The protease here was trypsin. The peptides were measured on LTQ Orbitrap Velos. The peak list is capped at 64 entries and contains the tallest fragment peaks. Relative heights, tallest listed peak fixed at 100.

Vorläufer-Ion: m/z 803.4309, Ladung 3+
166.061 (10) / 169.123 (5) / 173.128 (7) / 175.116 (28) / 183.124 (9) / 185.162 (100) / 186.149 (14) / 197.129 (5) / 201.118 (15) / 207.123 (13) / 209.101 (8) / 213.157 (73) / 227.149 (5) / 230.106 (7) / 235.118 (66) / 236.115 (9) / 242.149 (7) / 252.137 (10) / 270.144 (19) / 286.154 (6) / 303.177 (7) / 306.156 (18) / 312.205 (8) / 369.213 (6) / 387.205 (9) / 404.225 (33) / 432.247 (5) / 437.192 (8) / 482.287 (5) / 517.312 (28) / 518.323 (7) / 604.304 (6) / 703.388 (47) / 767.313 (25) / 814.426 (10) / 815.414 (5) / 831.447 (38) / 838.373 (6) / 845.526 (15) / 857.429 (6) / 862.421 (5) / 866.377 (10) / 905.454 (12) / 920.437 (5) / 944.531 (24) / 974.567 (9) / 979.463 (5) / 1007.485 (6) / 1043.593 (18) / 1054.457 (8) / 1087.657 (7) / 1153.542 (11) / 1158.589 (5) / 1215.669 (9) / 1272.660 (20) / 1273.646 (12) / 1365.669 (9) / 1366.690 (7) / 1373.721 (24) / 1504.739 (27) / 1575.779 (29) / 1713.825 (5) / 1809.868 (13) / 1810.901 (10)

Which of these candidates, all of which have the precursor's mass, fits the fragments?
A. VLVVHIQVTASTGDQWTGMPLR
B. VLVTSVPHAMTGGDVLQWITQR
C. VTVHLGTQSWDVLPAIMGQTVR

It's B: VLVTSVPHAMTGGDVLQWITQR.

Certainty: 99%
Fragment annotation:
* 175.116 = y1
* 303.177 = y2
* 404.225 = y3
* 517.312 = y4
* 703.388 = y5
* 831.447 = y6
* 944.531 = y7
* 1043.593 = y8
* 1215.669 = y10
* 1272.660 = y11
* 1373.721 = y12
* 1504.739 = y13
* 1575.779 = y14
* 905.454 = y16^2+
* 213.157 = b2
* 1365.669 = b14
* 286.154 = y2-NH3
* 387.205 = y3-NH3
* 814.426 = y6-NH3
* 185.162 = a2
* 197.129 = internal-VP
* 207.123 = internal-PH-CO
* 209.101 = internal-HA
* 235.118 = internal-PH
* 242.149 = internal-LQ
* 306.156 = internal-PHA
* 437.192 = internal-PHAM